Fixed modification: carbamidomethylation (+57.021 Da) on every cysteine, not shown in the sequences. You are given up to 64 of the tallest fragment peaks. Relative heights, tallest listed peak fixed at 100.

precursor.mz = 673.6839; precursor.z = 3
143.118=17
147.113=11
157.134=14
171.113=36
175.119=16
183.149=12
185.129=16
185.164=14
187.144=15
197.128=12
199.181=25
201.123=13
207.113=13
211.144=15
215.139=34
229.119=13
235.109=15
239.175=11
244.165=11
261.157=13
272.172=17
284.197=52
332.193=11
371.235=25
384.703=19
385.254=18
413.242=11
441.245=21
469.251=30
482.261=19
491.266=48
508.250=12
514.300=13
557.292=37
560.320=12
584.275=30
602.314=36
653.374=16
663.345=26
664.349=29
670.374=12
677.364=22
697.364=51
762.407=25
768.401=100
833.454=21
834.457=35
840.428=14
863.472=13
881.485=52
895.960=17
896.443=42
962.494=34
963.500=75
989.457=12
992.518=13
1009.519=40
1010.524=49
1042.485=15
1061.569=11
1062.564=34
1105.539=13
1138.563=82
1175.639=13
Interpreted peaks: 768.40 [y7], 1138.56 [b10], 881.49 [y8], 697.36 [y6], 1010.52 [y9], 896.44 [b8], 1009.52 [b9], 557.29 [b5], 584.28 [y5], 469.25 [y4], 441.25 [y8++], 384.70 [y7++], 185.13 [int(IA)], 157.13 [int(IA-CO)], 229.12 [int(DI)], 261.16 [y2], 863.47 [y8-H2O], 201.12 [int(DI-CO)], 992.52 [y9-H2O], 670.37 [b6], 413.24 [int(IALD)], 147.11 [y1], 332.19 [y3]
Assignment: KLEADIN[Ammonia-loss]ELEIALDHANK
Match probability: 75%
Not ruled out: something unlisted (25%)
Neutral mass: 2018.030 Da

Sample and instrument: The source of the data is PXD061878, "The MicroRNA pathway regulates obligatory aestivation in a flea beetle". This one is from Psylliodes chrysocephalus. Sample conditions: material: whole body, adult females (pool of 4). The enzyme used for digestion was trypsin. MS instrument: Q Exactive | fragmentation: HCD.